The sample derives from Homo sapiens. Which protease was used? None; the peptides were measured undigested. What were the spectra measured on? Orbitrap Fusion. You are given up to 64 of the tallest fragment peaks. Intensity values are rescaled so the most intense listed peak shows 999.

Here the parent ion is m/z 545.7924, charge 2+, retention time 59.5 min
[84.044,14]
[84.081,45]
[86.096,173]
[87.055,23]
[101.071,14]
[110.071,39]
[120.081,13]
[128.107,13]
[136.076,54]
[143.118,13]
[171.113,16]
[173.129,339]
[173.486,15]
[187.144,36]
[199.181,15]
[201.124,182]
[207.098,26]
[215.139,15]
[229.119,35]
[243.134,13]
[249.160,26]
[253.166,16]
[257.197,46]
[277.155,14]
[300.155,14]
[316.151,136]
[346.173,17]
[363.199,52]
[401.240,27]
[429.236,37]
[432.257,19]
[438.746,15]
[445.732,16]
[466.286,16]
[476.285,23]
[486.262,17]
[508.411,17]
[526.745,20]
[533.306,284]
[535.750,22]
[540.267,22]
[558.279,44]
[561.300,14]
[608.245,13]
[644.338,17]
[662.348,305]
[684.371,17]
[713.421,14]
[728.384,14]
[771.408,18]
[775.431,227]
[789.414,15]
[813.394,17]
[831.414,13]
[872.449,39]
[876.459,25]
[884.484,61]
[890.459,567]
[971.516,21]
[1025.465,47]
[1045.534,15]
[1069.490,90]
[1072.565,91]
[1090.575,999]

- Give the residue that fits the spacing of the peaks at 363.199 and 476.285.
  The separation is 113.086, consistent with leucine or isoleucine (L/I) at residue mass 113.084.

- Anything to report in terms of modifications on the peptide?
  No, nothing to report.

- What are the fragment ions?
  imm. E-H2O (84.044), imm. L/I (86.096), int(GL-CO) (143.118), int(GL) (171.113), a2 (173.129), b2 (201.124), y2 (207.098), int(LE-CO) (215.139), int(LD) (229.119), int(LE) (243.134), int(LEG) (300.155), b3 (316.151), y3-NH3 (346.173), y3 (363.199), a4 (401.240), b4 (429.236), y8 2+ (445.732), y4 (476.285), b9 2+ (486.262), y5 (533.306), b5-H2O (540.267), b5 (558.279), y6-H2O (644.338), y6 (662.348), b7 (728.384), y7 (775.431), y8-H2O (872.449), b8 (884.484), y8 (890.459), b9 (971.516), precursor (1090.575)

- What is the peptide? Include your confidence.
  1. SLDLEGLRST [99%]

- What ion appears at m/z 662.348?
  The annotation at m/z 662.348 is y6, which stands for the last 6 residues (EGLRST), charge 1+.